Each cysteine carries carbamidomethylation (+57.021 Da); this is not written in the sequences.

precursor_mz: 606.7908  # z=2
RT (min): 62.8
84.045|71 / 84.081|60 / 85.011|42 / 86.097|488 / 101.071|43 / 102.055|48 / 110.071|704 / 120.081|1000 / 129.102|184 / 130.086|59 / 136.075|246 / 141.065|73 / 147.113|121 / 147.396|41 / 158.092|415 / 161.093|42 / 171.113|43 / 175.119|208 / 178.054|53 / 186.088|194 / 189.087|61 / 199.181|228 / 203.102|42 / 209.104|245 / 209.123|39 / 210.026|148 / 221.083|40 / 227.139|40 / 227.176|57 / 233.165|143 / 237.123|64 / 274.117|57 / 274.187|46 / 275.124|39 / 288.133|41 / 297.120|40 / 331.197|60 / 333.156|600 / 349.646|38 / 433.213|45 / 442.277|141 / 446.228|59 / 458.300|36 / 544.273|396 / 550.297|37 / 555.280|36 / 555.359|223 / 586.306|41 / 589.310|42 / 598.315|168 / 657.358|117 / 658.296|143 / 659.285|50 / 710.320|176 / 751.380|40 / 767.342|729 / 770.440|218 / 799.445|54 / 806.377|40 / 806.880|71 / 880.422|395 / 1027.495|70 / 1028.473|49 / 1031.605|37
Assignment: NAFLGGGYGSNR
Reliability: 0.99
Modifications: none | Calculated monoisotopic mass: 1211.5683 Da | Precursor mass error: -1.1 ppm | Bond coverage: 6 of 11 | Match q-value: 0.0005 | Protein match: ATP-dependent zinc metalloprotease FtsH (ftsH, A0A1A9HBA2) | Residues: 527-538 | Species: Helicobacter pylori | Neutral mass: 1211.567 Da | Order not fixed by the main ion series: N1-A2, G6-Y8, G9-N11
What each peak is:
| m/z | ion |
|---|---|
| 120.081 | imm(F) |
| 767.342 | y8 |
| 333.156 | b3 |
| 86.097 | imm(L/I) |
| 158.092 | a2 |
| 880.422 | y9 |
| 136.075 | imm(Y) |
| 175.119 | y1 |
| 186.088 | b2 |
| 710.320 | y7 |
| 1027.495 | y10 |
| 433.213 | y4 |
| 171.113 | LG internal |

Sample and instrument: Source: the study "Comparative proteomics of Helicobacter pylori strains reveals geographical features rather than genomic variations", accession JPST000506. Experimental condition: organism: Helicobacter pylori. Proteolytic enzyme: trypsin.